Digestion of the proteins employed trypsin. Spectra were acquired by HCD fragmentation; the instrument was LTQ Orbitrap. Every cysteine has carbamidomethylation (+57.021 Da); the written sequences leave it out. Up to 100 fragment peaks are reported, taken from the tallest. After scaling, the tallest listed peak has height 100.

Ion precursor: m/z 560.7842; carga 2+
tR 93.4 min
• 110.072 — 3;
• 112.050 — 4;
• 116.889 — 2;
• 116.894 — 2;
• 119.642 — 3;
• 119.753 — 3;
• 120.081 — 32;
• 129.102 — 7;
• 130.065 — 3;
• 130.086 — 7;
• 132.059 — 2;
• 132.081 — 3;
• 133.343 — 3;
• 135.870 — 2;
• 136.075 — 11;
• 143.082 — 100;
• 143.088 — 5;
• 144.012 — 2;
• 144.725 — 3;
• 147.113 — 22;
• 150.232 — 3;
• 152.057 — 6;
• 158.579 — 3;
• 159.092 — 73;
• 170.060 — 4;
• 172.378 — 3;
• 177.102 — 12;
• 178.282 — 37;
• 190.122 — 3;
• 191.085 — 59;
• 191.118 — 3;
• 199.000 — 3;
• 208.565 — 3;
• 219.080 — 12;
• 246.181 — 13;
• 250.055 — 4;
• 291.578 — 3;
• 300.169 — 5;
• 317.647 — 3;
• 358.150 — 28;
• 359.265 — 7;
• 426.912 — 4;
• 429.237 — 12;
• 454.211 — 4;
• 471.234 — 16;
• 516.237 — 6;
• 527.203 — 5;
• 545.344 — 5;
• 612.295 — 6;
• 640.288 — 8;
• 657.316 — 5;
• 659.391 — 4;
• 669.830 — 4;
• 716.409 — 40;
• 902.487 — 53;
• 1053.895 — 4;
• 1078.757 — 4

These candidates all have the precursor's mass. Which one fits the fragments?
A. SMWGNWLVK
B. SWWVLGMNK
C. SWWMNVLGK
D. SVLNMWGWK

A, peptide SMWGNWLVK.

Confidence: 0.99
Fragment annotation: 129.102 is y(1)-H2O | 130.086 is y(1)-NH3 | 147.113 is y(1) | 159.092 is W immonium | 191.085 is a(2) | 219.080 is b(2) | 246.181 is y(2) | 300.169 is internal-WL | 358.150 is internal-WGN | 359.265 is y(3) | 471.234 is internal-GNWL | 545.344 is y(4) | 659.391 is y(5) | 716.409 is y(6) | 902.487 is y(7)